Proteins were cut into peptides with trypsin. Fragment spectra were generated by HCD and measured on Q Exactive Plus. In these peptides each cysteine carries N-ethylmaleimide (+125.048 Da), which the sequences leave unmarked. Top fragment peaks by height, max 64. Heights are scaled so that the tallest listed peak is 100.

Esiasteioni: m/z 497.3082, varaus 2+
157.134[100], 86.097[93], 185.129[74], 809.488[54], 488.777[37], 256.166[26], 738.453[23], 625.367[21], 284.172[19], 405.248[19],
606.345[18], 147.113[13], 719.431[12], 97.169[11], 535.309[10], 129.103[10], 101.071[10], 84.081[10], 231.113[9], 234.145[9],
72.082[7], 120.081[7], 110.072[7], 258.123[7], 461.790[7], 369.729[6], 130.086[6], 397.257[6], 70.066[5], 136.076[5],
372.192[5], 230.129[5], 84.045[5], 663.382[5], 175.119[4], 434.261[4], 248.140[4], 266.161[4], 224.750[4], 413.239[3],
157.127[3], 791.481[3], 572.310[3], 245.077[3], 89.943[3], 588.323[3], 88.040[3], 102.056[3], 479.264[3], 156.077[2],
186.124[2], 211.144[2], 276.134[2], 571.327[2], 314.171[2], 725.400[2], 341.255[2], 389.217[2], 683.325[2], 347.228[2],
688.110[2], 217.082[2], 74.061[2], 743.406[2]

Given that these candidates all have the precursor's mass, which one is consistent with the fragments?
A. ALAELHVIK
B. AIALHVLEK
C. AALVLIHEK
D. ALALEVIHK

ALALEVIHK, choice D. b and y ion matches: 8 for A, 9 for B, 5 for C and 11 for D.

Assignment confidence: firm
Fragment ions: 72.082 is imm. V | 84.045 is imm. E-H2O | 84.081 is imm. K-NH3 | 86.097 is imm. L/I | 102.056 is imm. E | 110.072 is imm. H | 129.103 is y1-H2O | 130.086 is y1-NH3 | 147.113 is y1 | 157.134 is a2 | 185.129 is b2 | 256.166 is b3 | 266.161 is y2-H2O | 284.172 is y2 | 314.171 is internal ALE | 369.729 is y6 2+ | 397.257 is y3 | 405.248 is y7 2+ | 413.239 is internal ALEV | 461.790 is y8 2+ | 479.264 is internal EVIH | 625.367 is y5 | 738.453 is y6 | 791.481 is y7-H2O | 809.488 is y7